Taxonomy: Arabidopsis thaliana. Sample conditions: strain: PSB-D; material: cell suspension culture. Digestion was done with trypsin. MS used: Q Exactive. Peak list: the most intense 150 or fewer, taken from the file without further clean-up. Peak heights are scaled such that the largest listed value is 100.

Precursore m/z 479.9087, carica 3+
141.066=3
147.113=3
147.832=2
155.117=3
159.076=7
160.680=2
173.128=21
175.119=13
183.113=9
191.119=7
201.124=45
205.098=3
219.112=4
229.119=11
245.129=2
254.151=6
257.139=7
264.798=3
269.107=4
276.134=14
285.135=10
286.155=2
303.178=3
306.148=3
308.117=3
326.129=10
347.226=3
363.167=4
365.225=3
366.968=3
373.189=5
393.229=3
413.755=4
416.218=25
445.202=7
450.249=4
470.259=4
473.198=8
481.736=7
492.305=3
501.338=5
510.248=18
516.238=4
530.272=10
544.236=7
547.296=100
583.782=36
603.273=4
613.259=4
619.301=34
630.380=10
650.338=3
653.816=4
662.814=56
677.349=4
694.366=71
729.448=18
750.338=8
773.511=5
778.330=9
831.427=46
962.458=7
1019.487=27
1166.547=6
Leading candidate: LSAFGMHFPFQR
Certainty: high, 99%
Competing matches: -
Mass error: +1.4 ppm | Neutral mass: 1436.704 Da
Matched peaks: 141.066 = int SA-18, 159.076 = int SA, 173.128 = a2, 175.119 = y1, 183.113 = b2-18, 191.119 = int AF-28, 201.124 = b2, 205.098 = int FG, 219.112 = int AF, 245.129 = int FP, 254.151 = b3-18, 257.139 = int HF-28, 269.107 = int MH, 276.134 = int FQ, 285.135 = int HF, 286.155 = y2-17, 303.178 = y2, 326.129 = int GMH, 363.167 = int SAFG, 373.189 = int PFQ, 416.218 = y6(2+), 450.249 = y3, 473.198 = int FGMH, 481.736 = y7(2+), 510.248 = y8(2+), 530.272 = y4-17, 547.296 = y4, 583.782 = y9(2+), 619.301 = y10(2+), 653.816 = y11-18(2+), 662.814 = y11(2+), 677.349 = y5-17, 694.366 = y5, 831.427 = y6, 962.458 = y7, 1019.487 = y8, 1166.547 = y9